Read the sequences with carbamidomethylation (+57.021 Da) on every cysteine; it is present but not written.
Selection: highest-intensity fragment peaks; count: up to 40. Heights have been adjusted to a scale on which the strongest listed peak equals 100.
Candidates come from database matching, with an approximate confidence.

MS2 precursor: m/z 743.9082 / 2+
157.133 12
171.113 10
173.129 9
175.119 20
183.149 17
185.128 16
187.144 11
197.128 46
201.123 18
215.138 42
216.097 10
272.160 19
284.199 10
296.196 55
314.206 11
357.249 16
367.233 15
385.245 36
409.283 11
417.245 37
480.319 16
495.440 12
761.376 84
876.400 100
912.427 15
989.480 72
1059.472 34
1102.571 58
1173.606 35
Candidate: ITVALLDGTADIER
How sure: near certain, 99%
Other possibilities: none found
Error: -1.4 ppm | Cleavages seen: 8 of 13 | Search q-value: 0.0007 | Observed mass: 1485.802 Da | Order taken from the database: I1-T2, G8-D11, I12-E13
Interpreted peaks: 876.400 y8 | 761.376 y7 | 989.480 y9 | 1102.571 y10 | 296.196 b3-H2O | 197.128 b2-H2O | 215.138 b2 | 417.245 y3 | 385.245 b4 | 1173.606 y11 | 175.119 y1 | 272.160 int. TVA | 201.123 int. TV | 480.319 b5-H2O | 185.128 int. AL | 357.249 a4 | 367.233 b4-H2O | 157.133 int. AL-CO | 187.144 a2 | 314.206 b3 | 171.113 int. VA | 173.129 int. TV-CO

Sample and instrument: Sample conditions: organism: Trichodesmium; material: colonies of mixed morphology; setting: open ocean surface, subtropical Atlantic; extract: SDS protein extract, tryptic digest. The proteins were cleaved with trypsin. The measurements were made on Q Exactive HF.